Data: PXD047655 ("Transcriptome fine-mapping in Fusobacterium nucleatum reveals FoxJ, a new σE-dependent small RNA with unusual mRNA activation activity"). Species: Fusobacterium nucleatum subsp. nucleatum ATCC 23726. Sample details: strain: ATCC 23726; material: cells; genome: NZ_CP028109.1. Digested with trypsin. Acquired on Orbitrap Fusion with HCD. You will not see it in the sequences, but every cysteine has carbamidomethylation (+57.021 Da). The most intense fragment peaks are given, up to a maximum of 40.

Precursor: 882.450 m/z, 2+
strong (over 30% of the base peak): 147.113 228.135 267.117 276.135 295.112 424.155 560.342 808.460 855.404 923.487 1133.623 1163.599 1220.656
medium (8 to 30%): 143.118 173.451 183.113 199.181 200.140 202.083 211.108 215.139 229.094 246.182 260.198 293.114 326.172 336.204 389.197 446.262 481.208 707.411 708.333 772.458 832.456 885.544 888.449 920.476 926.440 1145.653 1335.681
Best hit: INNSDSPIDTFSNIVK (probable)
Modifications: none
Theoretical neutral mass: 1762.8737 Da
Matched intensity: 37%
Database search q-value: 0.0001
From protein: PH domain-containing protein (HMPREF0397_0053, D5RA18)
Position in protein: 171-186
Protein's organism: Fusobacterium nucleatum
Observed mass: 1762.885 Da
Stretches of unproven order: I1-N2, N3-S4, P7-I8, S12-I14
Peak annotations:
  147.113 y1
  200.140 a2
  211.108 b2-NH3
  228.135 b2
  246.182 y2
  326.172 internal PID
  560.342 y5
  707.411 y6
  808.460 y7
  923.487 y8
  1133.623 y10
  1220.656 y11
  1335.681 y12